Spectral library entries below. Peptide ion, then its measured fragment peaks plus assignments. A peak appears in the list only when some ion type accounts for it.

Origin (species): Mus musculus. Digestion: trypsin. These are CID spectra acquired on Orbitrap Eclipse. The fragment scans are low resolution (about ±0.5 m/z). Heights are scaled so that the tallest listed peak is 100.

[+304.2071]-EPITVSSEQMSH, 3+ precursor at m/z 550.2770
243.2: 9 <y2>, 373.4: 29 <b4++>, 403.3: 18 <y7++>, 422.9: 41 <b5++>, 452.8: 37 <y8++>, 457.5: 22 <b6-H2O++>, 466.4: 72 <b6++>, 500.9: 51 <b7-H2O++>, 502.2: 20 <y4>, 503.3: 56 <a2 or y9++>,
509.8: 7 <b7++>, 565.3: 7 <b8-H2O++>, 631.4: 33 <y5>, 644.4: 55 <b3>, 645.4: 10 <b3 isotope>, 704.1: 22 <b10++>, 718.4: 50 <y6>, 719.3: 8 <y6 isotope>, 727.5: 25 <b4-H2O>, 728.4: 8 <b4-H2O isotope>,
745.5: 54 <b4>, 747.4: 14 <b11++>, 805.3: 100 <y7>, 806.4: 10 <y7 isotope>, 844.6: 17 <b5>, 904.4: 19 <y8>, 1005.4: 18 <y9>
Confidence: 0.99

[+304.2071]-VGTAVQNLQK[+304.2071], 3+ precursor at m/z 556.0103
290.2: 4 <y2++>, 346.8: 6 <y3++>, 366.8: 8 <b5++>, 403.9: 9 <y4++>, 430.8: 5 <b6++>, 451.4: 37 <y1>, 452.4: 3 <y1 isotope>, 467.8: 6 <y5++>, 488.0: 33 <b7++>, 535.8: 14 <b8-H2O++ or b8-NH3++>,
544.6: 100 <b8++>, 579.6: 45 <y2>, 608.4: 8 <b9++>, 633.4: 6 <b4>, 692.6: 5 <y3>, 693.6: 1 <y3 isotope>, 732.5: 11 <b5>, 733.3: 1 <b5 isotope>, 806.6: 4 <y4>, 860.6: 11 <b6>,
861.6: 1 <b6 isotope>, 974.6: 7 <b7>, 975.6: 1 <b7 isotope>, 1087.7: 4 <b8>
Confidence: 0.99

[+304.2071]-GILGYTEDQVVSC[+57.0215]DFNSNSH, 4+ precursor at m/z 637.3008
444.2: 30 <y4>, 475.5: 45 <b2>, 491.0: 20 <y8++>, 558.5: 54 <y5>, 583.9: 52 <y10++>, 588.4: 43 <b3>, 589.5: 15 <b3 isotope>, 645.5: 48 <b4>, 646.4: 12 <b4 isotope>, 691.0: 65 <b10++>,
705.4: 20 <y6>, 731.6: 52 <b11-H2O++>, 740.4: 33 <b11++>, 755.1: 29 <y13++>, 802.4: 10 <y7-H2O>, 808.6: 35 <b5>, 809.5: 17 <b5 isotope>, 819.3: 25 <y14++>, 820.5: 32 <y7>, 870.2: 100 <y15++>,
912.8: 20 <b14-H2O++>, 951.7: 20 <y16++>, 979.9: 25 <y17++>, 980.5: 32 <y8>, 1067.5: 53 <y9>, 1068.5: 16 <y9 isotope>
Confidence: 0.99

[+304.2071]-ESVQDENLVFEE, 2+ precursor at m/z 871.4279
259.1: 7 <y2-H2O>, 277.1: 26 <y2>, 424.3: 100 <y3>, 425.3: 18 <y3 isotope>, 750.5: 8 <y6>, 974.5: 7 <b6-H2O>, 992.6: 10 <b6>, 994.4: 9 <y8>, 1106.5: 15 <b7>, 1219.5: 26 <b8>,
1318.8: 79 <b9>, 1465.8: 8 <b10>
Confidence: 0.99